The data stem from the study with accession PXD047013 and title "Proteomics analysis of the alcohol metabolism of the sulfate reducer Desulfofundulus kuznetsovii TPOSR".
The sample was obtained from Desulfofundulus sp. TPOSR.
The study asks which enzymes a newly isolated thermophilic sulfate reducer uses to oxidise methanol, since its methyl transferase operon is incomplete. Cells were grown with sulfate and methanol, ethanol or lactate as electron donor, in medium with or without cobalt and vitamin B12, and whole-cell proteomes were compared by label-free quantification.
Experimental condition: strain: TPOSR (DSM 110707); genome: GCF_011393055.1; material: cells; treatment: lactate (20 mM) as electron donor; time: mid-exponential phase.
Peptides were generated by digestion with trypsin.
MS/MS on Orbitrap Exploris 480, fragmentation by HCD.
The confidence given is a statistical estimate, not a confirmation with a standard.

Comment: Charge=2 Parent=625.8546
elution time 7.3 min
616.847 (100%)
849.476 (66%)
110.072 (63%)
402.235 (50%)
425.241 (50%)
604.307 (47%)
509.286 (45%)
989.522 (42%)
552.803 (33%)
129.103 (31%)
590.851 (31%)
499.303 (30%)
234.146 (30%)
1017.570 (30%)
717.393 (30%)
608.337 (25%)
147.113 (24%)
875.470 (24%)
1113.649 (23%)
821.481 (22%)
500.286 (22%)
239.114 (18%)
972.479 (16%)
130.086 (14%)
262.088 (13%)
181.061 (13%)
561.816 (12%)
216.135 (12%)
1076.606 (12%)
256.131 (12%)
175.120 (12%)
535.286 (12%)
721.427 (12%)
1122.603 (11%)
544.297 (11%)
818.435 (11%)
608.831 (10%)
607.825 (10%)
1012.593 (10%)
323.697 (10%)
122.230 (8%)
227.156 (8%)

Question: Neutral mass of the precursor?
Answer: It comes to 1249.695 Da, via (m/z − 1.00728) × 2.

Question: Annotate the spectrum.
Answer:
  110.072 immonium H
  129.103 y1-H2O
  130.086 y1-NH3
  147.113 y1
  216.135 y2-H2O
  234.146 y2
  239.114 b2
  256.131 int. PAS
  402.235 y4
  425.241 b7^2
  500.286 b9-H2O^2
  509.286 b9^2
  544.297 b10-NH3^2
  552.803 b10^2
  616.847 p-H2O^2
  721.427 b6
  821.481 a7
  849.476 b7
  1012.593 y9
  1017.570 b9
  1113.649 y10

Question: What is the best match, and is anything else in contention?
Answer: HTIRVNQPASK (0.99)